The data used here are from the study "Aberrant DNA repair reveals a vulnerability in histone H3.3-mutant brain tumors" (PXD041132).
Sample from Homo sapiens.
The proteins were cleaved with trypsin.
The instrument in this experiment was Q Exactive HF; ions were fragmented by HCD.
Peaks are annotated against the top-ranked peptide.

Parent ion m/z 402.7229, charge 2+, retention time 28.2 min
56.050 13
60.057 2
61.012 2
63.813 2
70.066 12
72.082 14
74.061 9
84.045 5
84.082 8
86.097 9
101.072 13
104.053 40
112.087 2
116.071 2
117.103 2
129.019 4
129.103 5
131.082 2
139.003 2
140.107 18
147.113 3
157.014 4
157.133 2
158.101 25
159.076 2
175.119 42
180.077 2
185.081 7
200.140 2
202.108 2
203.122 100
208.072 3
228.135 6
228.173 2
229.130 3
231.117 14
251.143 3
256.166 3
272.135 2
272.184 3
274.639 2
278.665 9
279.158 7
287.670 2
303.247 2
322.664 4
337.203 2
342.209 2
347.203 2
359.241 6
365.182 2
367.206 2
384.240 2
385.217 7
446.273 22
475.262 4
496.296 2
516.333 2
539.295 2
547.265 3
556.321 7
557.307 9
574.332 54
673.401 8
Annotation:
mz,ion
175.12,y1 +R
359.24,y3 +AL
574.33,y5 +SQ
287.67,y5++
673.40,y6 +V
337.20,y6++
231.12,b2 +MV
556.32,y5-H2O
557.31,y5-NH3
278.67,y5-H2O++
279.16,y5-NH3++
203.12,a2
72.08,immonium V
84.05,immonium Q-NH3
86.10,immonium L/I
101.07,immonium Q
104.05,immonium M
112.09,immonium R-NH3
Rank 1: MVSQALR, 70%
Neutral mass: 803.431 Da